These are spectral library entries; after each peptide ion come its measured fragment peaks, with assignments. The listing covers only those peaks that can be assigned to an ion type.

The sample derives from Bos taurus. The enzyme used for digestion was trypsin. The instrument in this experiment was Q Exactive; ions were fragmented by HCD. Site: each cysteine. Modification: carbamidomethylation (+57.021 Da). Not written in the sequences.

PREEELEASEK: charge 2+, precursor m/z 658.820
147.113		750 y1
254.160		130 b2
258.145		282 y2-H2O
276.156		364 y2
363.188		320 y3
434.225		456 y4
442.214		198 b7++
477.731		224 b8++
512.251		276 b4
532.247		122 y9++
576.766		110 b10-H2O++
641.291		503 b5
649.817		650 precursor-H2O++
650.314		742 precursor-NH3++
754.374		306 b6
883.416		999 b7
954.452		618 b8
1023.479		237 b9-H2O
1041.484		387 b9
1063.492		106 y9
1170.526		911 b10
Certainty: 0.99

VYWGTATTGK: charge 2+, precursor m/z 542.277
147.112		276 y1
159.091		398 imm W
186.124		91 y2-H2O
204.134		516 y2
235.144		806 a2
263.138		157 b2
305.182		123 y3
402.698		246 y8-NH3++
406.228		99 y4
578.315		87 y6
617.325		94 y7-H2O
635.334		581 y7
803.405		111 y8-H2O
821.413		999 y8
984.478		132 y9
Certainty: 0.99